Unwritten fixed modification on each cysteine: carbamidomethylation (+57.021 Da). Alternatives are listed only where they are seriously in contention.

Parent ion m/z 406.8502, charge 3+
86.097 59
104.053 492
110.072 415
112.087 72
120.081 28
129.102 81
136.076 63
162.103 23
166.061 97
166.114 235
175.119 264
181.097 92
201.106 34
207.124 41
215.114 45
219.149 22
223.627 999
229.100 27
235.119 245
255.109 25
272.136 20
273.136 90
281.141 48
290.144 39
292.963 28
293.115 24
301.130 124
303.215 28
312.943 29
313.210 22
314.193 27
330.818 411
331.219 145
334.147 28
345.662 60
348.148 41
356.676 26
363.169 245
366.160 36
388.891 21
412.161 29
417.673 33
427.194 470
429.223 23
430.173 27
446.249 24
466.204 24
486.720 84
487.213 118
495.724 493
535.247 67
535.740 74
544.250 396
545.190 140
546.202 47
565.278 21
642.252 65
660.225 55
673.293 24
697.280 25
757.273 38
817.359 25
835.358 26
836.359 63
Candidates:
#1 MPHYEDDRR (confidence 0.99)
PTMs: none
Formula: C50H75N17O17S
Calculated monoisotopic mass: 1217.5248 Da
Precursor mass error: +3.3 ppm
Intensity explained: 85%
Bond coverage: 8 of 8
Observed mass: 1217.529 Da
Residues whose order the peaks leave open: none
Annotation:
86.097 59 none
104.053 492 immonium M
110.072 415 immonium H
112.087 72 immonium R-NH3
120.081 28 none
129.102 81 none
136.076 63 immonium Y
162.103 23 none
166.061 97 none
166.114 235 y(2)^2+
175.119 264 y(1)
181.097 92 none
201.106 34 a(2)
207.124 41 internal PH-CO
215.114 45 y(3)-NH3^2+
219.149 22 none
223.627 999 y(3)^2+
229.100 27 b(2)
235.119 245 internal PH
255.109 25 none
272.136 20 y(4)-H2O^2+
273.136 90 internal HY-CO
281.141 48 y(4)^2+
290.144 39 none
292.963 28 none
293.115 24 internal YE
301.130 124 internal HY
303.215 28 none
312.943 29 none
313.210 22 y(2)-H2O
314.193 27 y(2)-NH3
330.818 411 y(7)^3+
331.219 145 y(2)
334.147 28 none
345.662 60 y(5)^2+
348.148 41 b(3)-H2O
356.676 26 none
363.169 245 y(8)^3+
366.160 36 b(3)
388.891 21 none
412.161 29 internal HYE-H2O
417.673 33 none
427.194 470 y(6)^2+
429.223 23 y(3)-NH3
430.173 27 internal HYE
446.249 24 y(3)
466.204 24 none
486.720 84 y(7)-H2O^2+
487.213 118 y(7)-NH3^2+
495.724 493 y(7)^2+
535.247 67 y(8)-H2O^2+
535.740 74 y(8)-NH3^2+
544.250 396 y(8)^2+
545.190 140 none
546.202 47 none
565.278 21 none
642.252 65 internal PHYED
660.225 55 none
673.293 24 y(5)-NH3
697.280 25 none
757.273 38 none
817.359 25 none
835.358 26 none
836.359 63 y(6)-NH3

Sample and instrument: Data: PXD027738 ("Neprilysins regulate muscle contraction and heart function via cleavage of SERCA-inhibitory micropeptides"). The sample was sourced from Drosophila melanogaster. Recorded for this sample: material: third instar larvae; genotype: mef2-Gal4 > UAS-Nep4A::roGFP (muscle overexpression of GFP-tagged Nep4); treatment: bait: Nep4A::roGFP; extract: anti-GFP pull-down, on-bead tryptic digest. Cleavage enzyme: trypsin. Instrument = Q Exactive.